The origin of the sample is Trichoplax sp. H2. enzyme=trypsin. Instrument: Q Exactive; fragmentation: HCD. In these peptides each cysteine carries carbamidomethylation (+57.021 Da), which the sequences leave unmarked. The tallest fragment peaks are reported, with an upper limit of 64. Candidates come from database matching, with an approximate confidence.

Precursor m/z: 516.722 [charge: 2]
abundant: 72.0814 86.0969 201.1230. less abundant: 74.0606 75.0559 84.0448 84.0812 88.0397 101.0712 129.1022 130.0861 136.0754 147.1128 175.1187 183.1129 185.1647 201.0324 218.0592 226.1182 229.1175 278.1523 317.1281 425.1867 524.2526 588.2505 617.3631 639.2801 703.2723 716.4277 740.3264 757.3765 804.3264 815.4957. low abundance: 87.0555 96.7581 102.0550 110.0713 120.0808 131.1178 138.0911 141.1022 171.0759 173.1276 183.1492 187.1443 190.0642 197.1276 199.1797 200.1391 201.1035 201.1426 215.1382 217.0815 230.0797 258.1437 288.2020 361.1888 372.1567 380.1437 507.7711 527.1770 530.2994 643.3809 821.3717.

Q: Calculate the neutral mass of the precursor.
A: Multiplying (m/z − 1.00728) by 2 gives a neutral mass of 1031.429 Da.

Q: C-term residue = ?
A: K, lysine.

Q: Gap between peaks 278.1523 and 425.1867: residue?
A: The distance between the peaks is 147.0344, which fits the residue mass of methionine (M) with oxidation, 147.0354.

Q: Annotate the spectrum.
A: y1 at 147.1128; y2 at 278.1523; y3 at 425.1867; y4 at 588.2505; y5 at 703.2723; y6 at 804.3264; b2 at 229.1175; y1-H2O at 129.1022; y1-NH3 at 130.0861; y3-CH4SO at 361.1888; y4-CH4SO at 524.2526; y5-CH4SO at 639.2801; y6-CH4SO at 740.3264; a1 at 88.0397; a2 at 201.1230; internal LT-CO at 187.1443; internal LT-H2O at 197.1276; internal LT at 215.1382; internal TD at 217.0815; internal TDY at 380.1437; internal TDYM[+15.9949] at 527.1770; imm(T) at 74.0606; imm(K-NH3) at 84.0812; imm(L/I) at 86.0969; imm(Y) at 136.0754

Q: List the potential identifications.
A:
#1 DLTDYM[+15.9949]MK | 95%
Probable co-eluting peptide: GCVVTLVER/2 at m/z 516.78, with y1 at 175.1187; b2 at 218.0592; b3 at 317.1281; y5 at 617.3631; y6 at 716.4277; y7 at 815.4957